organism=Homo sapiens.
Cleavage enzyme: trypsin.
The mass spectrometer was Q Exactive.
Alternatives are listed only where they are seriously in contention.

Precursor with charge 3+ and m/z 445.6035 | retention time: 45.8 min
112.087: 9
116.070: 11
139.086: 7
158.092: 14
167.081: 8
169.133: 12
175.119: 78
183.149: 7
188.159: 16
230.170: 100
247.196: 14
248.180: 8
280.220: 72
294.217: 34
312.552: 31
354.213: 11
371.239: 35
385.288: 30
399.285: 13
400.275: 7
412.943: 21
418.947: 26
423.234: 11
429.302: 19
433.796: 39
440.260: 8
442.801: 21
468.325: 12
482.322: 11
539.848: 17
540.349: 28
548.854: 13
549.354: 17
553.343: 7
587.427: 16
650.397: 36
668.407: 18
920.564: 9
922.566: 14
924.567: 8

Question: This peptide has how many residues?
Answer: Its length is 7 residues.

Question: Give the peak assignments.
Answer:
175.119  y1
371.239  y3
587.427  b1
294.217  b1++
399.285  b3++
158.092  y1-NH3
354.213  y3-NH3
440.260  y4-H3PO4
553.343  y5-H3PO4
650.397  y6-H3PO4
433.796  b4-H3PO4++
482.322  b5-H3PO4++
412.943  p-H3PO4+++
112.087  Imm-R-NH3
230.170  cleaved tag

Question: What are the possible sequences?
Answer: (tmt)-K(tmt)PLS(ph)PVR [almost certain, 99%]

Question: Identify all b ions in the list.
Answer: b1 and b3.

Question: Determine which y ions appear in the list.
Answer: y1 and y3.